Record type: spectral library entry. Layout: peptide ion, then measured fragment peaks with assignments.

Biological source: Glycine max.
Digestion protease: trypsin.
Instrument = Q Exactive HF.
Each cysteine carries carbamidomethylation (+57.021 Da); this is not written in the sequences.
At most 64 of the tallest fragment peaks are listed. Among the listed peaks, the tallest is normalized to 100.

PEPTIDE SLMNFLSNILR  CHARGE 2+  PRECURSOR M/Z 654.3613
[92.359,43]
[104.053,29] [Imm-M]
[120.081,100] [Imm-F]
[130.064,26]
[136.075,27]
[173.128,58] [a2]
[175.118,23] [y1]
[196.072,18]
[201.123,62] [b2]
[328.148,18]
[602.363,20] [y5]
[715.446,22] [y6]
[976.554,23] [y8]
Certainty: near certain, 99%

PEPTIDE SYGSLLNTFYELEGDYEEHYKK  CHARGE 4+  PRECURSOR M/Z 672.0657
[187.143,4]
[197.127,17]
[199.179,7]
[201.123,8]
[211.143,17]
[215.139,35]
[216.097,5]
[221.127,7]
[223.107,100] [a2]
[225.122,5]
[228.135,6]
[233.164,4]
[240.133,24] [GSL-18 internal]
[243.133,7]
[249.121,4]
[251.101,16] [b2]
[258.145,14] [GSL internal]
[265.118,30]
[275.206,8] [y2]
[283.143,15]
[290.114,4] [b3-18]
[293.112,49]
[296.152,5]
[301.187,16]
[308.123,5] [b3]
[324.144,9]
[347.693,19]
[371.240,30]
[404.234,7]
[438.269,5] [y3]
[441.235,21]
[466.240,8]
[490.233,6] [b5-18]
[498.737,6] [y7^2+]
[508.238,6] [b5]
[542.309,7]
[549.317,7]
[557.318,57] [y4-18]
[575.330,18] [y4]
[576.320,5]
[585.268,8]
[603.306,7] [b6-18]
[604.299,26]
[640.292,8] [y10-18^2+]
[658.388,7]
[662.402,8]
[694.379,46]
[703.367,16]
[705.827,8] [y11^2+]
[770.854,7]
[800.387,9]
[807.458,27]
[818.391,84] [b8-18]
[833.421,9] [y6]
[844.469,9]
[851.890,8] [y13^2+]
[872.537,8]
[920.546,20]
[931.474,35]
[996.481,9] [y7]
[1084.608,8]
[1168.531,22] [y9]
[1297.572,16] [y10]
[1410.651,20] [y11]
Certainty: near certain, 99%

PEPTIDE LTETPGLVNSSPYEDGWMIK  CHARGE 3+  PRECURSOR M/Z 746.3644
[155.081,26] [PG internal]
[157.060,7]
[159.092,17] [Imm-W]
[184.072,21] [NS-18 internal]
[185.091,10] [SP internal]
[187.144,40] [a2]
[197.128,29] [b2-18]
[202.082,14] [NS internal]
[203.102,7] [TE-28 internal]
[213.086,13] [TE-18 internal]
[214.118,15] [VN internal]
[215.139,53] [b2]
[231.098,15] [TE internal]
[233.128,39] [PY-28 internal]
[240.170,11]
[244.110,11] [GW internal]
[256.129,8] [TPG internal]
[260.197,22] [y2]
[261.123,24] [PY internal]
[268.165,54] [PGL internal]
[271.102,8]
[283.140,11]
[314.134,10] [TET-18 internal]
[326.171,24] [b3-18]
[332.144,15] [TET internal]
[339.239,19]
[344.182,8] [b3]
[359.134,15] [DGW internal]
[367.233,30] [PGLV internal]
[375.149,11] [GWM internal]
[390.166,25] [PYE internal]
[391.236,32] [y3]
[427.217,12] [b4-18]
[445.230,24] [b4]
[464.252,7]
[470.168,8]
[480.246,9]
[481.275,24] [PGLVN internal]
[490.178,10] [DGWM internal]
[505.193,26] [PYED internal]
[550.299,12]
[562.216,7] [PYEDG internal]
[568.308,11] [PGLVNS internal]
[569.764,14] [y9^2+]
[577.320,11] [y4]
[599.302,12] [b6]
[634.339,50] [y5]
[637.334,10]
[694.375,21] [b7-18]
[712.386,25] [b7]
[720.293,20]
[721.306,8]
[748.294,16] [PYEDGW internal]
[749.372,24] [y6]
[793.440,12] [b8-18]
[811.461,15] [b8]
[878.404,43] [y7]
[880.346,8]
[1041.472,34] [y8]
[1138.523,100] [y9]
[1225.548,12] [y10]
[1312.587,10] [y11]
[1426.650,11]
[1427.635,11]
Certainty: near certain, 99%

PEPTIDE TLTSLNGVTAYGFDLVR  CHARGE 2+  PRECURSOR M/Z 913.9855
[127.086,9]
[129.102,20]
[130.065,18]
[136.076,43] [Imm-Y]
[143.117,15]
[147.112,21]
[159.092,35]
[171.076,8]
[171.112,17]
[173.128,9] [SL-28 internal]
[175.119,50] [y1]
[183.149,31]
[187.144,80] [a2]
[197.128,16] [b2-18]
[201.122,17] [SL internal]
[211.143,17]
[212.102,8]
[215.139,73] [b2]
[226.119,30]
[228.134,9] [LN internal]
[245.129,18]
[254.149,28]
[283.139,9]
[284.161,22]
[298.176,15] [b3-18]
[316.186,9] [b3]
[323.135,7]
[340.161,9]
[345.214,8]
[349.172,9]
[367.199,10]
[385.206,30] [b4-18]
[387.270,31] [y3]
[498.294,10] [b5-18]
[548.290,10]
[659.845,17]
[663.314,8]
[706.390,37] [y6]
[771.908,14]
[848.440,21]
[869.450,34] [y7]
[870.442,28] [b9-17]
[940.491,37] [y8]
[941.483,27] [b10-17]
[998.514,8]
[1041.538,100] [y9]
[1113.625,9]
[1174.624,9]
[1197.625,50] [y11]
[1199.624,22]
[1244.715,9]
[1245.706,21]
[1253.489,8]
[1255.546,21]
[1272.703,20]
[1273.708,22]
[1294.642,8] [y12-17]
[1311.663,74] [y12]
[1316.682,9]
[1318.685,8]
[1424.754,18] [y13]
[1465.648,23]
[1467.692,8]
[1511.796,14] [y14]
Certainty: near certain, 99%

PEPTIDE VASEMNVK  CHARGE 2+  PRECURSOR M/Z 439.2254
[70.066,6]
[72.082,100] [Imm-V]
[74.061,9]
[84.045,6] [Imm-E-18]
[84.081,12] [Imm-K-17]
[86.097,83]
[101.071,4]
[102.055,6] [Imm-E]
[104.053,4] [Imm-M]
[110.072,10]
[120.081,4]
[129.102,14] [y1-18]
[130.086,8] [y1-17]
[136.076,3]
[140.070,5]
[143.081,5]
[143.118,31] [a2]
[147.113,14] [y1]
[155.118,10]
[157.134,25]
[171.076,2]
[171.113,15] [b2]
[173.092,2]
[175.119,4]
[185.093,4]
[185.129,15]
[189.087,3]
[199.071,3]
[203.121,7]
[210.025,4]
[211.009,7]
[216.098,2]
[217.082,9]
[218.150,9]
[234.145,5]
[237.124,4]
[246.090,5]
[246.181,4] [y2]
[258.145,2] [b3]
[270.109,3]
[316.151,3]
[329.183,3]
[331.234,3]
[344.195,4]
[345.178,4]
[347.194,5]
[360.224,3] [y3]
[362.203,3]
[420.270,3]
[430.301,3]
[431.238,6]
[462.166,4] [SEMN internal]
[491.265,5] [y4]
[545.328,3]
[562.317,3]
[594.296,2]
[648.312,3]
[660.331,3]
[691.362,3]
[695.344,5]
[707.338,8] [y6]
[766.375,2]
[778.378,4] [y7]
[779.362,2]
Certainty: near certain, 99%